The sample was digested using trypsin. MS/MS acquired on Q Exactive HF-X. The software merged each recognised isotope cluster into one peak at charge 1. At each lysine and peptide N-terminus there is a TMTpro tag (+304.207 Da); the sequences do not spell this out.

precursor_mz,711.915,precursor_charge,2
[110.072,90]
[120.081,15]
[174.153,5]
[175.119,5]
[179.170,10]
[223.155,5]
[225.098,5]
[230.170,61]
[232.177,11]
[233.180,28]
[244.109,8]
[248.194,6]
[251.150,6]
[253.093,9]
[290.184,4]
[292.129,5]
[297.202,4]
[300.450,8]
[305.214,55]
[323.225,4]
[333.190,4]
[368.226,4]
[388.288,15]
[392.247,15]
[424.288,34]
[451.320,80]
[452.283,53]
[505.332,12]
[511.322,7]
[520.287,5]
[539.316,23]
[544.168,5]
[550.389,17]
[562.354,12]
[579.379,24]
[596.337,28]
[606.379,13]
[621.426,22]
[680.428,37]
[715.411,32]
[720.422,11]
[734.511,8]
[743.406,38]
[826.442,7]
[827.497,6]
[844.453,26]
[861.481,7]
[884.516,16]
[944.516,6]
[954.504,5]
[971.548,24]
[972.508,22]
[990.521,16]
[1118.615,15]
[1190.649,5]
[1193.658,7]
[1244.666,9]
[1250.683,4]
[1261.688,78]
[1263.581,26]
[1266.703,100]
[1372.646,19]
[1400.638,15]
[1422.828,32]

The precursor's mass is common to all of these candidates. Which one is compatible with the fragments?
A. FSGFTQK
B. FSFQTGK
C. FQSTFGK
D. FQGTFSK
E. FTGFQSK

Answer: A, FSGFTQK.

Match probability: 0.99
Fragment annotation: 120.081 (immonium F) | 292.129 (internal SGF) | 305.214 (tag ion) | 424.288 (a1) | 451.320 (y1) | 452.283 (b1) | 511.322 (a2) | 539.316 (b2) | 562.354 (y2-NH3) | 579.379 (y2) | 596.337 (b3) | 680.428 (y3) | 715.411 (a4) | 743.406 (b4) | 826.442 (b5-H2O) | 827.497 (y4) | 844.453 (b5) | 884.516 (y5) | 944.516 (a6) | 954.504 (b6-H2O) | 971.548 (y6) | 972.508 (b6) | 1422.828 (prec)